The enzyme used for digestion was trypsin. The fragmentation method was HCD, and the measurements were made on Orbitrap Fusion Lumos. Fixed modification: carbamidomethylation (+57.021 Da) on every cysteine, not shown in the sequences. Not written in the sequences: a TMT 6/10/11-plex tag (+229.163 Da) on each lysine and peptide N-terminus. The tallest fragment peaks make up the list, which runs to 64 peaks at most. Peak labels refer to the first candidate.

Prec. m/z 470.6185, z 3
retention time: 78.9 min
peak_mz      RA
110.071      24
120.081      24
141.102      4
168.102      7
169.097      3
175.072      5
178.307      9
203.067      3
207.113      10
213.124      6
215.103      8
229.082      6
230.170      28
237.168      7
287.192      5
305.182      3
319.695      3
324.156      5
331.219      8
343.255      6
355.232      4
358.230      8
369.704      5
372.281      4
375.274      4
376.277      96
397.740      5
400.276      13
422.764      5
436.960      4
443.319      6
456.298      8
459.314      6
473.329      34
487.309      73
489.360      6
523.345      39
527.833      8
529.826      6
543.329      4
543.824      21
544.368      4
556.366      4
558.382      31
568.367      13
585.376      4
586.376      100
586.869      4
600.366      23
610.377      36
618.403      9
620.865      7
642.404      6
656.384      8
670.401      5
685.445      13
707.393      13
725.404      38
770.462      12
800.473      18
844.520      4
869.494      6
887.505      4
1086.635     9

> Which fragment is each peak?
376.277: y1 | 523.345: y2 | 610.377: y3 | 725.404: y4 | 287.192: b1 | 400.276: b2 | 487.309: b3 | 586.376: b4 | 685.445: b5 | 800.473: b6 | 887.505: b7 | 707.393: y4-H2O | 568.367: b4-H2O | 869.494: b7-H2O | 372.281: a2 | 459.314: a3 | 558.382: a4 | 175.072: int. DS-CO | 203.067: int. DS | 215.103: int. VD | 120.081: F immonium | 230.170: intact tag

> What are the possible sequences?
GLSVVDSFK
Estimated probability: 99%
Runners-up: n/a

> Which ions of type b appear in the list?
b1, b2, b3, b4, b5, b6 and b7.

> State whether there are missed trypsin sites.
Zero missed sites.